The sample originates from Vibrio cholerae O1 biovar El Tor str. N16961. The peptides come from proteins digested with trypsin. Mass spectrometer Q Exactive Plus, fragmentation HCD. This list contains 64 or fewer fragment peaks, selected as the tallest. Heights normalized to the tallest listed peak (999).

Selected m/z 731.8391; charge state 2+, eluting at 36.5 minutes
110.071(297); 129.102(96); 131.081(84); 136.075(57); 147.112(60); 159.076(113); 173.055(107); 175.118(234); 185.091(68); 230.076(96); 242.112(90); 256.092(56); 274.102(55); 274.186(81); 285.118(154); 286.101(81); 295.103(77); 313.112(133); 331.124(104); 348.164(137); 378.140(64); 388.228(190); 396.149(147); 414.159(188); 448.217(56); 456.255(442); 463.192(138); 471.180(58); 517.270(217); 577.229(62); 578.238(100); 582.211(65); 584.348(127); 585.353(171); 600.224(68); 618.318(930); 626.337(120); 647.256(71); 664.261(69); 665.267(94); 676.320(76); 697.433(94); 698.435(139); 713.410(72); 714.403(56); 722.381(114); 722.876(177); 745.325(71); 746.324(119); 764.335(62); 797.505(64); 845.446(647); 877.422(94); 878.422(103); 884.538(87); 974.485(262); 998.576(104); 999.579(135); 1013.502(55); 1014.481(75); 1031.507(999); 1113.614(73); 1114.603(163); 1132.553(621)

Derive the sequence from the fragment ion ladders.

At charge 2+, a precursor m/z of 731.8391 gives a neutral mass of 1461.664 Da.

From a start of water plus a proton (19.018), the y ions read from the C-terminal end:
y1 175.118: +156.100 = R
y2 274.186: +99.068 = V
y3 388.228: +114.042 = N
y4 517.270: +129.042 = E
y5 618.318: +101.048 = T
y7 845.446: +227.128 = a gap that could be A + R, or L/I + N, or Q + V
y8 974.485: +129.039 = E
y9 1031.507: +57.022 = G
y10 1132.553: +101.046 = T
Remaining mass between the last y ion and MH+: 330.12 = residues left unassigned

b-ion ladder, read starting at the N-terminus, from a single proton (1.007):
b2 173.055: +172.048 = a gap that could be D + G
b3 230.076: +57.021 = G
b4 331.124: +101.048 = T

So far the sequence reads [172.048]GTTGE[227.128]TENVR, with masses in place of the unread parts.

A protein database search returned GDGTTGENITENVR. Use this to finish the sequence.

Gap 172.048 -> GD (172.048)
Gap 227.128 -> NI (227.127)
The whole peptide comes to 1461.670 Da, against 1461.664 measured.

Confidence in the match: confident, 99%
Fragment annotation: {"int GT-CO": 131.081, "int GT": 159.076, "b2": 173.055, "y1": 175.118, "b3": 230.076, "int DGT-H2O": 256.092, "int DGT": 274.102, "y2": 274.186, "b4-H2O": 313.112, "b4": 331.124, "y3": 388.228, "b5-H2O": 414.159, "b6-H2O": 471.180, "y4": 517.270, "b7-H2O": 600.224, "y5": 618.318, "y7": 845.446, "y8": 974.485, "y9-H2O": 1013.502, "y9-NH3": 1014.481, "y9": 1031.507, "y10": 1132.553}